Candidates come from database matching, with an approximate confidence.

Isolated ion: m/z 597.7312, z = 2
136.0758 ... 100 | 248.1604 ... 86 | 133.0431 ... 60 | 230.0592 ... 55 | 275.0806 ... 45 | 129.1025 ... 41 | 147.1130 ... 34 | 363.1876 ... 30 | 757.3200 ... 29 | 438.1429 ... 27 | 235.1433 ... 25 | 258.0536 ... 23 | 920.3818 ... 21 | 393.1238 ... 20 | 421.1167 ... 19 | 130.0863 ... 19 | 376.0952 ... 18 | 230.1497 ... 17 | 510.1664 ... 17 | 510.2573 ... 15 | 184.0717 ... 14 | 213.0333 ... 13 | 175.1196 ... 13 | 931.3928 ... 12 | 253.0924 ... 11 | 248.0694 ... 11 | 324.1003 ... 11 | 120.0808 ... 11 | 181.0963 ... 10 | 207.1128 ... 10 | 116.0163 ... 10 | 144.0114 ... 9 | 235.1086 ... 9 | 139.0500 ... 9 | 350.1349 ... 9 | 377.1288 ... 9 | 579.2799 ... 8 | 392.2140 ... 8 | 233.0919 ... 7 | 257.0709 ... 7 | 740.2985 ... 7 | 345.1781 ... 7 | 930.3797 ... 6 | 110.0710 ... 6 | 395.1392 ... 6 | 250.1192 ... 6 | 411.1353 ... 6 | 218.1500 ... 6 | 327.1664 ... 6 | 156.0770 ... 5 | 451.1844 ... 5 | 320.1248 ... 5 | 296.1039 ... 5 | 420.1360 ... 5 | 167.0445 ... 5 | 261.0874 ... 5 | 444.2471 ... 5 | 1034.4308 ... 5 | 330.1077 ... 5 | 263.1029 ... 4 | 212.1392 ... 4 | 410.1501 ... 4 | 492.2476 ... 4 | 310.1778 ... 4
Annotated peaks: {"immonium Y": 136.0758, "y2": 248.1604, "a1": 133.0431, "C(cam)S-H2O internal": 230.0592, "b2": 275.0806, "y1-H2O": 129.1025, "y1": 147.1130, "y3": 363.1876, "y6": 757.3200, "b3": 438.1429, "b2-NH3": 258.0536, "y7": 920.3818, "YC(cam)S-H2O internal": 393.1238, "b3-NH3": 421.1167, "y1-NH3": 130.0863, "y2-H2O": 230.1497, "C(cam)SFD internal": 510.1664, "y4": 510.2573, "C(cam)S internal": 248.0694, "YC(cam) internal": 324.1003, "immonium F": 120.0808, "SF-CO internal": 207.1128, "SF internal": 235.1086, "SFD internal": 350.1349, "C(cam)SF-H2O internal": 377.1288, "y5-H2O": 579.2799, "b2-H2O": 257.0709, "y6-NH3": 740.2985, "y3-H2O": 345.1781, "C(cam)SF internal": 395.1392, "YC(cam)S internal": 411.1353, "SFDT internal": 451.1844, "YC(cam)-CO internal": 296.1039, "b3-H2O": 420.1360, "y8": 1034.4308, "FD internal": 263.1029, "a3": 410.1501, "y4-H2O": 492.2476}
Candidate peptides:
* C(cam)NYC(cam)SFDTK (firm, 99%)
Modified residues: carbamidomethylation on C1 and carbamidomethylation on C4
Chemical formula: C49H71N13O18S2
Precursor mass error: -0.2 ppm
Matched intensity: 78%
Cleavages seen: 7 of 8

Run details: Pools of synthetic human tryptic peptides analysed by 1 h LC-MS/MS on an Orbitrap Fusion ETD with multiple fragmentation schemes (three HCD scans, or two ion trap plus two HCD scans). Recorded for this sample: run type: standard. The peptide ions were fragmented by HCD. No biological sample was used; the peptides were synthesised.